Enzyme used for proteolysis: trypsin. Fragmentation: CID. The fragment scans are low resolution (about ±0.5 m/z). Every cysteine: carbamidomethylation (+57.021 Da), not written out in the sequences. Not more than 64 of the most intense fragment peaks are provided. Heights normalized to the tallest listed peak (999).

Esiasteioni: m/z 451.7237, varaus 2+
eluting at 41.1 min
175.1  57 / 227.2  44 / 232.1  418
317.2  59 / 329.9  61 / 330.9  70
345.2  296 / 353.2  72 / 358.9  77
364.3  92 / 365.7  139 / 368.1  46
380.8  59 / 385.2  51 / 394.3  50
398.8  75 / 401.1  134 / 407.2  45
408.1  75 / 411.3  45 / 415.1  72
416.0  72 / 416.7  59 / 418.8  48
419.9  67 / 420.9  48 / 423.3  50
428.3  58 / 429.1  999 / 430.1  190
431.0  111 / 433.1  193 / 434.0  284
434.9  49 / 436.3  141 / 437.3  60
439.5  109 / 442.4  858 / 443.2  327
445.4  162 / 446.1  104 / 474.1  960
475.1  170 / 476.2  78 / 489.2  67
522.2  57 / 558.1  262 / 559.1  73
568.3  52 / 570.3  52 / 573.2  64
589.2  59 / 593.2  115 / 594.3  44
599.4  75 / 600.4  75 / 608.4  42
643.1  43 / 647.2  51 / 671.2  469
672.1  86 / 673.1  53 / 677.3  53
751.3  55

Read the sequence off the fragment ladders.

Taking the precursor at m/z 451.7237 with its charge of 2+, we get a neutral mass of 901.433 Da.

The y ions, taken from the C-terminus, build up from water plus a proton (19.018):
y1 175.1: +156.1 = R
y2 232.1: +57.0 = G
y3 345.2: +113.1 = L/I
y4 474.1: +128.9 = E
y5 573.2: +99.1 = V
Gap from the last y ion to MH+: 329.2 = a gap (residues unknown)

b series, read from the N-terminus, starting from a proton (1.007):
b? 429.1: +428.1 = a gap (residues unknown)
b? 558.1: +129.0 = E
b? 671.2: +113.1 = L/I
Final b -> MH+ less water: 213.2 = maybe G + R, or N + V; order not shown

So far the sequence reads [329.2]VELGR, with masses in place of the unread parts. Read L as L or I.

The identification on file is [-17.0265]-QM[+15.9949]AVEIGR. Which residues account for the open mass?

- [-17.0265]-QM[+15.9949]A: calculated 329.105, observed 329.2
Calculated mass 901.433 Da; observed 901.433 Da.

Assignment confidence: 90%
Identified fragments: 175.1 -> y1; 232.1 -> y2; 345.2 -> y3; 401.1 -> a4; 429.1 -> b4; 430.1 -> b4+i; 442.4 -> precursor-H2O²⁺; 474.1 -> y4; 475.1 -> y4+i; 558.1 -> b5; 559.1 -> b5+i; 573.2 -> y5; 671.2 -> b6; 672.1 -> b6+i